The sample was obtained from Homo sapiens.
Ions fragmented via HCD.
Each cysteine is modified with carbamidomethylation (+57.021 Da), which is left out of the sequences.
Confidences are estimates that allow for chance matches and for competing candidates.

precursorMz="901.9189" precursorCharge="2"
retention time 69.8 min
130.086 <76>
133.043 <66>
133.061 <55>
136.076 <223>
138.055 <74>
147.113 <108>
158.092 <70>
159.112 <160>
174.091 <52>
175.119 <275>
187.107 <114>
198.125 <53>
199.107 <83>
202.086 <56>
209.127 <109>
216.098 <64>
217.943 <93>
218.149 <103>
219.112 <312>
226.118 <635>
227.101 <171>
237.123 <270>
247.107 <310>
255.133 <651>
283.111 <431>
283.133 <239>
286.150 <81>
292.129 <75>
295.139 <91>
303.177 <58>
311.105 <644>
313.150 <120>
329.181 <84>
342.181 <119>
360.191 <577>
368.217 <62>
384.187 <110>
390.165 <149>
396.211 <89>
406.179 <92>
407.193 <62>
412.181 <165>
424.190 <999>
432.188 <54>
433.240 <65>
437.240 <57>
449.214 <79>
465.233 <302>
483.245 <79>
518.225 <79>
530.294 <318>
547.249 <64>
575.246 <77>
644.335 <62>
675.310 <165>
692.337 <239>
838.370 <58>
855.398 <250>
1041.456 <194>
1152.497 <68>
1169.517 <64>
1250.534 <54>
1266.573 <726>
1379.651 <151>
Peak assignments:
y1: 175.119
y2: 303.177
y5: 692.337
y6: 855.398
y8: 1041.456
y9: 1169.517
y10: 1266.573
y11: 1379.651
b2: 311.105
b3: 424.190
y1-NH3: 158.092
y2-NH3: 286.150
y3-NH3: 449.214
y5-NH3: 675.310
y6-NH3: 838.370
y9-NH3: 1152.497
b2-CH4SO: 247.107
b3-CH4SO: 360.191
b3-H2O: 406.179
a2: 283.111
internal-PQ-CO: 198.125
internal-PE-CO: 199.107
internal-PQ: 226.118
internal-PE: 227.101
internal-YQ: 292.129
internal-EYP: 390.165
internal-PQGE: 412.181
internal-PEYQ: 518.225
internal-PQGEY: 575.246
Y immonium: 136.076
Proposed sequence: M(ox)YILPQGEYPEYQR (confidence 0.90)
Modified residues: oxidation on M1 | Formula: C82H119N19O25S | Protein: Gamma-crystallin S (CRYGS, P22914) | Residues the ladder does not order: M1-Y2, G7-E8, P10-Y12